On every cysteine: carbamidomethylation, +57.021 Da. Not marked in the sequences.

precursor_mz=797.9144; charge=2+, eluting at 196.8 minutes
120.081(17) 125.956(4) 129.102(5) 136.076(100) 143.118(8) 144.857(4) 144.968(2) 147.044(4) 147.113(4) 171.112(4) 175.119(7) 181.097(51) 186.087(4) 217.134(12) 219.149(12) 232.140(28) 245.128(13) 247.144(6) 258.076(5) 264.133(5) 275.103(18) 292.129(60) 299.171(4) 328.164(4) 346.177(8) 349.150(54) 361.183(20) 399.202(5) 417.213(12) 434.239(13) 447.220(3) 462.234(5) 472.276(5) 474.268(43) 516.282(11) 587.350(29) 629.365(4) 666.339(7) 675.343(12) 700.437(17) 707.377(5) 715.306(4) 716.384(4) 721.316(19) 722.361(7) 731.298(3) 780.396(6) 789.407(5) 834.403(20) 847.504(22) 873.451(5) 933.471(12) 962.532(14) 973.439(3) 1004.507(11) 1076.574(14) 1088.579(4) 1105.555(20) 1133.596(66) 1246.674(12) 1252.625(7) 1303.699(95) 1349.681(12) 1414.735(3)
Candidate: YQGLGNDFLILEGR (high, 99%)
PTMs: none | Theoretical neutral mass: 1593.8151 Da | Matched intensity: 68% | Observed mass: 1593.814 Da | Residues the ladder does not order: none
Explained peaks:
120.081(17)(F immonium) 125.956(4)(?) 129.102(5)(?) 136.076(100)(Y immonium) 143.118(8)(int. GL-CO) 144.857(4)(?) 144.968(2)(?) 147.044(4)(?) 147.113(4)(?) 171.112(4)(int. GL) 175.119(7)(y1) 181.097(51)(?) 186.087(4)(int. QG) 217.134(12)(?) 219.149(12)(?) 232.140(28)(y2) 245.128(13)(?) 247.144(6)(?) 258.076(5)(?) 264.133(5)(a2) 275.103(18)(b2-NH3) 292.129(60)(b2) 299.171(4)(int. QGL) 328.164(4)(?) 346.177(8)(?) 349.150(54)(b3) 361.183(20)(y3) 399.202(5)(?) 417.213(12)(?) 434.239(13)(a4) 447.220(3)(?) 462.234(5)(b4) 472.276(5)(?) 474.268(43)(y4) 516.282(11)(?) 587.350(29)(y5) 629.365(4)(?) 666.339(7)(?) 675.343(12)(?) 700.437(17)(y6) 707.377(5)(y13-H2O²⁺) 715.306(4)(?) 716.384(4)(y13²⁺) 721.316(19)(?) 722.361(7)(?) 731.298(3)(b7-NH3) 780.396(6)(?) 789.407(5)(precursor-NH3²⁺) 834.403(20)(?) 847.504(22)(y7) 873.451(5)(?) 933.471(12)(?) 962.532(14)(y8) 973.439(3)(?) 1004.507(11)(?) 1076.574(14)(y9) 1088.579(4)(?) 1105.555(20)(?) 1133.596(66)(y10) 1246.674(12)(y11) 1252.625(7)(?) 1303.699(95)(y12) 1349.681(12)(?) 1414.735(3)(y13-NH3)
Further peaks fit a co-eluting peptide: VFPFTAVIGQEEMK (2+), giving 147.113 -> y1; 247.144 -> b2; 721.316 -> y6; 834.403 -> y7; 933.471 -> y8; 1004.507 -> y9; 1105.555 -> y10; 1252.625 -> y11; 1349.681 -> y12

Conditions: Recorded for this sample: organism: Synechococcus; treatment: cyanophage infection. Proteins were proteolysed with trypsin. Acquisition details: instrument Q Exactive, fragmentation HCD.